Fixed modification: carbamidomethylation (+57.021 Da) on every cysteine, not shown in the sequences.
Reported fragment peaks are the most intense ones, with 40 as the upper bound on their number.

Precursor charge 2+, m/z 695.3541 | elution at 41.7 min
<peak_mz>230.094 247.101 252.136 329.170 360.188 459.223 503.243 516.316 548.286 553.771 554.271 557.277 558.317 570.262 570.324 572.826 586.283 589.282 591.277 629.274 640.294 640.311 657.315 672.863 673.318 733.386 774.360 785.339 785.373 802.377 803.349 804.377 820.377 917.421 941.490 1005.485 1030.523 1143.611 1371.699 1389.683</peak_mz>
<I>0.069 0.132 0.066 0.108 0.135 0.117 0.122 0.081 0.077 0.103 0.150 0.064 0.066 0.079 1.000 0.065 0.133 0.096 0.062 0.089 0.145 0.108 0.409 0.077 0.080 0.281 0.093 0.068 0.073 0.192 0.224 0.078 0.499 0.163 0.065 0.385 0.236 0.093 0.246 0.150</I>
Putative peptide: NLTQEAYPILGGN [0.99]
Modifications: none
Calculated mass: 1388.6936 Da
Matched intensity: 56%
Bond coverage: 6 of 12
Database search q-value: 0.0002
Protein match: TonB-dependent receptor (CCNA_02910, A0A0H3CBS1)
Location: 940-952
Taxon: Caulobacter vibrioides
Neutral mass: 1388.694 Da
Specificity: one end was not made by the enzyme
Interpreted peaks: 247.101 y3; 360.188 y4; 570.324 y6; 586.283 b5; 640.294 b6-NH3; 657.315 b6; 733.386 y7; 802.377 b7-H2O; 803.349 b7-NH3; 820.377 b7; 917.421 b8; 1030.523 b9; 1143.611 b10

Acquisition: The sample is from Caulobacter vibrioides NA1000. Sample details: strain: NA1000; medium: PYE. Peptides were produced with trypsin as the protease. Instrument of acquisition: timsTOF Pro.